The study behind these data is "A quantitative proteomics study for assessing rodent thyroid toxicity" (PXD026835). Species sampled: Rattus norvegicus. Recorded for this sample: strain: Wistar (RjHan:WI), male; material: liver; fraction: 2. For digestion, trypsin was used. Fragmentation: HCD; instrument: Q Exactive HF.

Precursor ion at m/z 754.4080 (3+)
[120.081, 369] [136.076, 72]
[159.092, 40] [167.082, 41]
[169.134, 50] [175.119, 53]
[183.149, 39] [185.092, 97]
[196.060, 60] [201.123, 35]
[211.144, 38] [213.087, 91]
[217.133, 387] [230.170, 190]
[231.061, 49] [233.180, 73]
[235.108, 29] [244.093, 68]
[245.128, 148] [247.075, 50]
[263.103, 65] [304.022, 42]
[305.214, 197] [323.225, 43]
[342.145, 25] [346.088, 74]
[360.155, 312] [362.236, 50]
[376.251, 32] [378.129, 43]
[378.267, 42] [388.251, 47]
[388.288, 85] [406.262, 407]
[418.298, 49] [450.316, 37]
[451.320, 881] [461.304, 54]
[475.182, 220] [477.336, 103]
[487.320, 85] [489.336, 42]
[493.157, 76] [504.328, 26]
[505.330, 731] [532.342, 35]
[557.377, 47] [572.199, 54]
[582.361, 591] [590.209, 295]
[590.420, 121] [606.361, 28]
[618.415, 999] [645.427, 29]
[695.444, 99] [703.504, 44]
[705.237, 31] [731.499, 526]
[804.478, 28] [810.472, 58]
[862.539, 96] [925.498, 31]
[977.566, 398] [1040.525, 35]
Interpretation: (+304.21)-TVILMDPFDDDLMK(+304.21), probability 99%
Modifications: a TMTpro tag on the N-terminus and a TMTpro tag on K14 | Molecular formula: C89[13C]14H167N17[15N]4O30S2 | Monoisotopic mass: 2260.1980 Da | Cleavages seen: 12 of 13 | Observed mass: 2260.202 Da
Peak assignments: Imm-F at 120.081; internal-DP-CO at 185.092; internal-DP at 213.087; internal-PF-CO at 217.133; internal-DD at 231.061; internal-FD-CO at 235.108; internal-PF at 245.128; internal-MD at 247.075; internal-FD at 263.103; whole tag at 305.214; internal-DDD at 346.088; internal-DPF at 360.155; internal-FDD at 378.129; a1 at 378.267; b1 at 406.262; y1 at 451.320; internal-DPFD at 475.182; a2 at 477.336; b2-H2O at 487.320; internal-FDDD at 493.157; b2 at 505.330; y2 at 582.361; internal-PFDDD at 590.209; a3 at 590.420; b3 at 618.415; y3 at 695.444; a4 at 703.504; b4 at 731.499; y4 at 810.472; b5 at 862.539; y5 at 925.498; b6 at 977.566; y6 at 1040.525